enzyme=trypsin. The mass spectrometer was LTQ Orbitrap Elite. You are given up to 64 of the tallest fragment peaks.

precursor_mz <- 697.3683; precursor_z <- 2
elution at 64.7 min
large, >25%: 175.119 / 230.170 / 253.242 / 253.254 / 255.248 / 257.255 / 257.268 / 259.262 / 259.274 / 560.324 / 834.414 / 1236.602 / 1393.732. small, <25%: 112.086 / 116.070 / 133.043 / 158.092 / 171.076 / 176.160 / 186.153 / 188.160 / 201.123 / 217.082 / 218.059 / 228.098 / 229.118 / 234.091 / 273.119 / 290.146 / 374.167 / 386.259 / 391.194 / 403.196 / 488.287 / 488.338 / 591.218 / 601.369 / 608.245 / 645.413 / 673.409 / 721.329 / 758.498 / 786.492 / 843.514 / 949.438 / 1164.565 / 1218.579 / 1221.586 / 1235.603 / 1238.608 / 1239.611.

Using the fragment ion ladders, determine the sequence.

Given a precursor m/z of 697.3683 and a charge of 2+, the neutral mass equals 1392.722 Da.

Series: y; read from: C-terminus; start: water plus a proton (19.018):
y1 175.119: +156.101 = R
y2 290.146: +115.027 = D
y3 391.194: +101.048 = T
y5 608.245: +217.051 = perhaps C(+57.02) + G (order unknown)
y6 721.329: +113.084 = L/I
y7 834.414: +113.085 = L/I
y8 949.438: +115.024 = D
The gap from the last y ion to the whole peptide (MH+) is 444.29, which corresponds to perhaps K(+229.16) + S (order unknown)

In the b series, reading runs from the N-terminus and begins at a proton (1.007):
b(n) 560.324: +559.317 = a stretch of undetermined residues
b(n) 673.409: +113.085 = L/I
b(n) 786.492: +113.083 = L/I
b(n) 843.514: +57.022 = G

Between the cleavages of b 843.514 and y 391.194, by the precursor mass: 160.03 = C(+57.02)

So far the sequence reads <gap 444.29>DLLGC(+57.02)TDR, with masses in place of the unread parts. Mass does not tell L from I, so L stands for either.

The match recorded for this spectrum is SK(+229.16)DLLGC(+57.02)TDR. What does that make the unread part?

SK(+229.16) accounts for the 444.29 gap (calc. 444.290).
Whole peptide: calculated 1392.723 Da, measured 1392.722.

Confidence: 0.99
Explained peaks: 112.086 immonium R-NH3, 133.043 immonium C(cam), 158.092 y1-NH3, 175.119 y1, 230.170 intact tag, 273.119 y2-NH3, 290.146 y2, 374.167 y3-NH3, 391.194 y3, 560.324 b3, 591.218 y5-NH3, 608.245 y5, 645.413 a4, 673.409 b4, 721.329 y6, 758.498 a5, 786.492 b5, 834.414 y7, 843.514 b6, 949.438 y8, 1393.732 precursor